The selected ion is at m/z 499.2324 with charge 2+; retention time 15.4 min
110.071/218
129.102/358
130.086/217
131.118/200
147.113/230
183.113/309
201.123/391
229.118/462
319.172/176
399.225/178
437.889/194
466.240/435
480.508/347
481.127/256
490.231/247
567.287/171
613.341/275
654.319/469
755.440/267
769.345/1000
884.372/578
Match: LDDSTFSGR
P(correct): 99%
PTMs: none | Molecular formula: C41H64N12O17 | Calculated monoisotopic mass: 996.4512 Da | Error: -1.0 ppm | Bonds covered: 6 of 8 | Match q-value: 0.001 | Neutral mass: 996.450 Da
Fragment ions:
- 201.123: a2
- 229.118: b2
- 319.172: y3
- 466.240: y4
- 490.231: p-H2O 2+
- 567.287: y5
- 654.319: y6
- 769.345: y7
- 884.372: y8

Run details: Recorded for this sample: material: biological traces on historical clothing; extract: SDS-PAGE single band, trypsin digest. The protease used was trypsin. MS/MS acquired on Orbitrap Astral.